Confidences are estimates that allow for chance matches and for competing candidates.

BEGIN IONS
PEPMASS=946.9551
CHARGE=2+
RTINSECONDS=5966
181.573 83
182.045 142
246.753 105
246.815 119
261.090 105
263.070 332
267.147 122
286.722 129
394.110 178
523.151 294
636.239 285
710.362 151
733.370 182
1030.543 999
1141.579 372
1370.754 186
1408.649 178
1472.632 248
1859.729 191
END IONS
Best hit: DM[Oxidation]MELVQPSISGVDLDK - probable, 85%
Modified residues: oxidation on M2 | Chemical formula: C79H133N19O30S2 | Theoretical neutral mass: 1891.8907 Da | Precursor error: +2.6 ppm | Matched intensity: 67% | Bond coverage: 6 of 16 | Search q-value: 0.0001 | Organism: Mus musculus | Stretches of unproven order: D1-M2, V6-Q7, P8-I10, S11-K17
Identified fragments: y_7 at 733.370 | y_10 at 1030.543 | y_13 at 1370.754 | b_2 at 263.070 | b_3 at 394.110 | b_4 at 523.151 | b_5 at 636.239 | y_11-NH3 at 1141.579 | ME internal at 261.090

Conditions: The material is from Mus musculus. Retinal proteomes of inherited retinal degeneration mouse models were compared with age- and sex-matched wild-type mice to find shared disease pathways and possible drug targets in retinitis pigmentosa. This set holds the rd10 cohort reared in darkness to postnatal day 28, then moved to cyclic light and sampled at postnatal day 38, with 6 rd10 and 6 wild-type retinas analysed by data-dependent acquisition. Experimental condition: material: retina; genotype: Pde6b rd10 homozygous; health: retinitis pigmentosa model; time: postnatal day 38; setting: dark rearing to postnatal day 28, then cyclic light rearing for 9 days; sex: female. Proteins were cut into peptides with trypsin. Tandem mass spectra were obtained on Q Exactive by means of HCD fragmentation.